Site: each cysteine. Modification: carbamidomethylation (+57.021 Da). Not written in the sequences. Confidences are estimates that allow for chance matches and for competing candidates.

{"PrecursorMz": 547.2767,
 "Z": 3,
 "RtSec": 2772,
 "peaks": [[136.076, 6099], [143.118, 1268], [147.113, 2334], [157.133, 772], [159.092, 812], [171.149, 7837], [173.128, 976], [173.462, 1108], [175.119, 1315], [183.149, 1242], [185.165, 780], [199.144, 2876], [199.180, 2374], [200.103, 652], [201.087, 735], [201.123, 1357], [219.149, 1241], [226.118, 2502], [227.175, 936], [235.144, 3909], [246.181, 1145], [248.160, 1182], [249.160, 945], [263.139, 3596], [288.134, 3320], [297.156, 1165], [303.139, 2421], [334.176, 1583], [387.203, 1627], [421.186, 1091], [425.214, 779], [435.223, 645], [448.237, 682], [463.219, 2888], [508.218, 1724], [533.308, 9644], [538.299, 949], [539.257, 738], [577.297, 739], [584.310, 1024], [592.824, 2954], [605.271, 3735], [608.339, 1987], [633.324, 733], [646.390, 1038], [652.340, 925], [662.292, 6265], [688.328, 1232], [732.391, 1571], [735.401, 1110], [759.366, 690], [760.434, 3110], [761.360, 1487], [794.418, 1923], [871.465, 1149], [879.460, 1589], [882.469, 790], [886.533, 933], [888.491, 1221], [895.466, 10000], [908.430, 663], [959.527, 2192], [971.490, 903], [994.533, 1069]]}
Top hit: DKEFIVFVGPSGCGK
Certainty: near certain
Calculated monoisotopic mass: 1638.8076 Da
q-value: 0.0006
Explained peaks:
ion	m/z
y1	147.113
b2-H2O	226.118
y6^2	303.139
y4	421.186
y5	508.218
y6	605.271
b5	633.324
y7	662.292
b6	732.391
y8	761.360
b7	879.460
y9	908.430

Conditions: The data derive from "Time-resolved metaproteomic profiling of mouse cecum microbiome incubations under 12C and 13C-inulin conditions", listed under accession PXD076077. Protease used: trypsin. MS/MS on Orbitrap Fusion, fragmentation by HCD.